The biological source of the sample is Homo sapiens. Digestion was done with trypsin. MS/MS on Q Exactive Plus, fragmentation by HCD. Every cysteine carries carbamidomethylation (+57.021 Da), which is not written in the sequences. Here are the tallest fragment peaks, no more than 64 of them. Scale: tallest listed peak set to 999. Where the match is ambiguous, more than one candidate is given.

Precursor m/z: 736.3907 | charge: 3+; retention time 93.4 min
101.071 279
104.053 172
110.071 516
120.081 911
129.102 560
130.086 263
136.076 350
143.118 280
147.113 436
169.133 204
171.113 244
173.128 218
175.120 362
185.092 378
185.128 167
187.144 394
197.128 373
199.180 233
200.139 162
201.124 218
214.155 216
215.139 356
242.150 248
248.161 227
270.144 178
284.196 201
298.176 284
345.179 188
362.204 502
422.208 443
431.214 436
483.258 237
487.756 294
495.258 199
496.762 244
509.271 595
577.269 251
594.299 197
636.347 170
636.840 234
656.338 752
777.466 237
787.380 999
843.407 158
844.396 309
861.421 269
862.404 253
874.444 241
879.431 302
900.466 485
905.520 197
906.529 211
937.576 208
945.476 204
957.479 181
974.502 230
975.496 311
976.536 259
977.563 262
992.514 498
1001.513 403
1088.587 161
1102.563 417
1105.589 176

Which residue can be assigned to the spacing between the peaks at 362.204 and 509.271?
Difference 147.067, in line with phenylalanine (F) (residue mass 147.068).

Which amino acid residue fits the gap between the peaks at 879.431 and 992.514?
Here the gap is 113.083, a match for leucine or isoleucine (L/I) with its residue mass of 113.084.

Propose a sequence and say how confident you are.
QLGAHSPSTLLTTLMFFNTK (99%)

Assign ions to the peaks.
- 147.11: y1 +K
- 248.16: y2 +T
- 362.20: y3 +N
- 509.27: y4 +F
- 656.34: y5 +F
- 787.38: y6 +M
- 900.47: y7 +L
- 1001.51: y8 +T
- 1102.56: y9 +T
- 242.15: b2 +QL
- 594.30: b6
- 879.43: b9 +PST
- 992.51: b10 +L
- 496.76: b10++
- 1105.59: b11 +L
- 129.10: y1-H2O
- 130.09: y1-NH3
- 345.18: y3-NH3
- 577.27: b6-NH3
- 861.42: b9-H2O
- 862.40: b9-NH3
- 431.21: b9-H2O++
- 974.50: b10-H2O
- 975.50: b10-NH3
- 487.76: b10-H2O++
- 101.07: a1
- 214.16: a2
- 143.12: int(LG-CO)
- 171.11: int(LG)
- 185.09: int(SP)
- 187.14: int(TL-CO)
- 197.13: int(TL-H2O)
- 215.14: int(TL)
- 104.05: imm(M)
- 110.07: imm(H)
- 120.08: imm(F)

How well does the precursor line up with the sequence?
The calculated m/z equals 736.3892; accordingly, the error equals +2.1 ppm.

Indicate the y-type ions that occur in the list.
y1, y2, y3, y4, y5, y6, y7, y8 and y9.

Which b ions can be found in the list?
b2, b6, b9, b10 and b11.